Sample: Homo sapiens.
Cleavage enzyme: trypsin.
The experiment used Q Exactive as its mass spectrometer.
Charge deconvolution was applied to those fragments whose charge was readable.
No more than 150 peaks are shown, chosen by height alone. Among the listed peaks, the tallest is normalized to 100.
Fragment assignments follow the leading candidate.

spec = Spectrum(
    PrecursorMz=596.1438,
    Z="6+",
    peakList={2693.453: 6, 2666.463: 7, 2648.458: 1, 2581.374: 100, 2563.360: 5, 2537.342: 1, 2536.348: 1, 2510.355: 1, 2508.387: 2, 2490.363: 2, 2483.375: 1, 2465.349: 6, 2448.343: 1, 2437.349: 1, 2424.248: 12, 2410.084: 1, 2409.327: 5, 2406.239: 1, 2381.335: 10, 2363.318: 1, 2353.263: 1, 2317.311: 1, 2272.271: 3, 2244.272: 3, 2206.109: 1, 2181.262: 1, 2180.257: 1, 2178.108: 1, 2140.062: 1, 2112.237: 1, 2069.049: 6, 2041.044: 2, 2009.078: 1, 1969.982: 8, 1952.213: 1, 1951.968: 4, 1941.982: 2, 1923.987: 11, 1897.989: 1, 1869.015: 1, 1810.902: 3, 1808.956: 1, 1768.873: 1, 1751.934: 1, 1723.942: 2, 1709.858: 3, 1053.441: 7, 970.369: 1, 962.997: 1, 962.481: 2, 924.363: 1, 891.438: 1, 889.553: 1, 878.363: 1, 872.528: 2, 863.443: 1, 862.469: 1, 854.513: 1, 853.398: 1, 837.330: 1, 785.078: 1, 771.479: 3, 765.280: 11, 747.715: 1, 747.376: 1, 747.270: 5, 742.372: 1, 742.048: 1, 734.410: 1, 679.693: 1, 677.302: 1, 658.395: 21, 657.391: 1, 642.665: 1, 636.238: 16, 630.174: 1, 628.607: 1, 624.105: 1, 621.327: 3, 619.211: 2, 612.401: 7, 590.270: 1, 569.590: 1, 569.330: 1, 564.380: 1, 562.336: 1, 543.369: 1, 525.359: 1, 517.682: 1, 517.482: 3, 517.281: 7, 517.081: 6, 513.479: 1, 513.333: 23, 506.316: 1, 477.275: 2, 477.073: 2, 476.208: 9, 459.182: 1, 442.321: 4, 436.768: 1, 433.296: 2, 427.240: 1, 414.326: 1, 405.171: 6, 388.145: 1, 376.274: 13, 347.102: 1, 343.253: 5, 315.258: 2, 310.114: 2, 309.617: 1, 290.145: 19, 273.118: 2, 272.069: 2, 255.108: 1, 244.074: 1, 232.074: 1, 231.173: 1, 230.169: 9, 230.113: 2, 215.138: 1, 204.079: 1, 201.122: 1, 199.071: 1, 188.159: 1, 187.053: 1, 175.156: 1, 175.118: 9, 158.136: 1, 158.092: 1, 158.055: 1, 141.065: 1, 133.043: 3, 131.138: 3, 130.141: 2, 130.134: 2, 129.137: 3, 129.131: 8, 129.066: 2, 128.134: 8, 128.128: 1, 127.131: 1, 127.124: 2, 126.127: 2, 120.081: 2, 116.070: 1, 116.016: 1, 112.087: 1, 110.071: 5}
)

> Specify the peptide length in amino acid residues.
Number of residues: 24.

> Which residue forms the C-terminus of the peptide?
R = arginine.

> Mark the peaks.
H immonium	110.071
R-NH3 immonium	112.087
tag reporter	126.127
tag reporter	127.124
tag reporter	127.131
tag reporter	128.128
tag reporter	128.134
tag reporter	129.131
tag reporter	129.137
tag reporter	130.134
tag reporter	130.141
tag reporter	131.138
C(cam) immonium	133.043
y1-NH3	158.092
y1	175.118
VT internal	201.122
C(cam)A-CO internal	204.079
LT internal	215.138
whole tag	230.169
whole tag isotope	231.173
C(cam)A internal	232.074
y2-NH3	273.118
y2	290.145
y5-H2O++	309.617
HGD internal	310.114
a1	315.258
b1	343.253
C(cam)AD internal	347.102
y3-NH3	388.145
y3	405.171
a2	414.326
b2	442.321
y4-NH3	459.182
y4	476.208
b3-H2O	525.359
b3	543.369
y5-NH3	619.211
y5	636.238
b4	658.395
y6-H2O	747.270
y6	765.280
b5	771.479
b6-H2O	854.513
b6	872.528
y7	878.363
b11	1952.213
b12	2112.237
a13	2244.272
b13	2272.271
a14	2381.335
b14	2409.327
b15-H2O	2448.343
b16-H2O	2563.360
b16	2581.374

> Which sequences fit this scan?
(tmt)-LVTDLTK(tmt)VHK(tmt)EC(cam)C(cam)HGDLLEC(cam)ADDR (confidence 99%)

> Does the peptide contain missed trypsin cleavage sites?
2 skipped, after K7 and K10.